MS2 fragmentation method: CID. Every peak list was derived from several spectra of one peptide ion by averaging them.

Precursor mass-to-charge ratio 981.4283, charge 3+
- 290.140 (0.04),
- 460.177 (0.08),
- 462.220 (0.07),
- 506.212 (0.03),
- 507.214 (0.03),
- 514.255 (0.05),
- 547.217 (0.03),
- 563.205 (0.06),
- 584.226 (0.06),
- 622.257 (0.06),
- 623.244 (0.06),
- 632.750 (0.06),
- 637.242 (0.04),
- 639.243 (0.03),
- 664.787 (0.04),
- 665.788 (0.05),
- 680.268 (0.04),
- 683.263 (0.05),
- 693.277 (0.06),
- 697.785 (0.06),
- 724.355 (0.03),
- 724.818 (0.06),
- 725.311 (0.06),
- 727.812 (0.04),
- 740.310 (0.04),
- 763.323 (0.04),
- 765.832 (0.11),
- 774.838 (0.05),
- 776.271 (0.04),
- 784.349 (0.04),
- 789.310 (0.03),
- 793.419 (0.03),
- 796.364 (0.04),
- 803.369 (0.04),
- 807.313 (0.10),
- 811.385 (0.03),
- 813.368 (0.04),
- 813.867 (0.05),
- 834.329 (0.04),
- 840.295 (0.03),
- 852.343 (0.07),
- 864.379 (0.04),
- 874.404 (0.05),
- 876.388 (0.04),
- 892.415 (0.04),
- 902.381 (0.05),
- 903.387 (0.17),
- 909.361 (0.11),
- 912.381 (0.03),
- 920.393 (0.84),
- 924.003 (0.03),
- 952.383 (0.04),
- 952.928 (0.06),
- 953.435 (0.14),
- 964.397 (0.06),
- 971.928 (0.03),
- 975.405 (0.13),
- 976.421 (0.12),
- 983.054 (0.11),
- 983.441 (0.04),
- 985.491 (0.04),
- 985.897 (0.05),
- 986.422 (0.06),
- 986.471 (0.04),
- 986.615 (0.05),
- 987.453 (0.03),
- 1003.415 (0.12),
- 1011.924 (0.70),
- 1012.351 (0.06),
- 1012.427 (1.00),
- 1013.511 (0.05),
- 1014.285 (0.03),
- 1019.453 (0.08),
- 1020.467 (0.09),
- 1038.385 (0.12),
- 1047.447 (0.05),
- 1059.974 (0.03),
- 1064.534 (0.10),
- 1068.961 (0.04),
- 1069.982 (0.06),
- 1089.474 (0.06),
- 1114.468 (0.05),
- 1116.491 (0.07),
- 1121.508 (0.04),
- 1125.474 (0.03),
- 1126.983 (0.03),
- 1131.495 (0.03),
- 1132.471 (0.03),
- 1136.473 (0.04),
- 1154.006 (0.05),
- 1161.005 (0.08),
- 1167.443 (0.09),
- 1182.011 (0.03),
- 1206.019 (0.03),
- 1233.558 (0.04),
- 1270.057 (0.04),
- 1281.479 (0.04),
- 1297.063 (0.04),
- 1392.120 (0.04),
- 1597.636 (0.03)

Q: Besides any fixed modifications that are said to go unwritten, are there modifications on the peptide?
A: No, there is none to report.

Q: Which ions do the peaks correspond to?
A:
290.140	y2
460.177	b5-18
506.212	y4
584.226	y10(2+)
637.242	y5
693.277	b8
697.785	y12(2+)
789.310	b9-18
807.313	b9
834.329	y7-18
852.343	y7
892.415	a10
902.381	b10-18
903.387	b10-17
909.361	y8
920.393	b10
975.405	precursor-18(3+)
1003.415	y19-17(2+)
1011.924	y19(2+)
1012.427	y19(2+) iso1
1038.385	y9
1059.974	y20-17(2+)
1114.468	b13-17
1116.491	y21-18(2+)
1125.474	y21(2+)
1131.495	b13
1161.005	y22(2+)
1167.443	y10
1281.479	y11
1297.063	y26(2+)

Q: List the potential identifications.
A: FDSGAGSANIPGGSQTTLNEEGNTMSEDR, firm

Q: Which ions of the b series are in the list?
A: b8, b9, b10 and b13.

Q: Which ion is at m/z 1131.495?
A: Identity of m/z 1131.495: b13 - the first 13 residues (FDSGAGSANIPGG), charge 1+.

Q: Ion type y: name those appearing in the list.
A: y2, y4, y5, y7, y8, y9, y10, y11, y12, y19, y21, y22 and y26.